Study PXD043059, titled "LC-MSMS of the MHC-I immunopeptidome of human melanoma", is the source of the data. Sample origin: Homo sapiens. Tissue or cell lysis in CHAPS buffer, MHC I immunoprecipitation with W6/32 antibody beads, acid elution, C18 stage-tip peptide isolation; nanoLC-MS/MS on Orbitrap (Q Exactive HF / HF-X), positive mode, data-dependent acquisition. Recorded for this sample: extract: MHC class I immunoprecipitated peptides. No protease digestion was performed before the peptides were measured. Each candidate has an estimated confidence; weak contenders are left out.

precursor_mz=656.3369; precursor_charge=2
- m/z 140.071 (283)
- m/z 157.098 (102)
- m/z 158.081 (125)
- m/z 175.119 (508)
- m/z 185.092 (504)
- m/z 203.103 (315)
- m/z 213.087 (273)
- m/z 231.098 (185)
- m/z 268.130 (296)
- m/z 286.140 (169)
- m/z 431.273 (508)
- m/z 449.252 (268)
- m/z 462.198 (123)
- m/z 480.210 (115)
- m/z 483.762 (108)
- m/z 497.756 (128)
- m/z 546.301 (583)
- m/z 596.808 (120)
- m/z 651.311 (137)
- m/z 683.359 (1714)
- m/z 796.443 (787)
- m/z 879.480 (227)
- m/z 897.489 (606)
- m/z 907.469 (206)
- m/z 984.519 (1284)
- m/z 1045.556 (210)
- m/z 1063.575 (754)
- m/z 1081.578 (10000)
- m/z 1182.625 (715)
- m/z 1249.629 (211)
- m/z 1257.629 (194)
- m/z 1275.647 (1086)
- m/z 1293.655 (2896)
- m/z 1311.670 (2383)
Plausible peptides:
  ETPSTLHDQKR, 99%
PTMs: none
Chemical formula: C54H90N18O20
Protein: Exocyst complex component 2 (EXOC2, Q96KP1)
Taxon: Homo sapiens
Precursor neutral mass: 1310.659 Da
Residues whose order the peaks leave open: Q9-K10
Peak labels:
int. PS-CO: 157.098
y_1: 175.119
int. PS: 185.092
a_2: 203.103
b_2-H2O: 213.087
b_2: 231.098
int. TPS-H2O: 268.130
int. TPS: 286.140
y_3: 431.273
y_7^2: 449.252
y_8-H2O^2: 483.762
y_4: 546.301
int. PSTLHD: 651.311
y_5: 683.359
y_6: 796.443
y_7-H2O: 879.480
y_7: 897.489
y_8: 984.519
y_9-H2O: 1063.575
y_9: 1081.578
y_10: 1182.625
p: 1311.670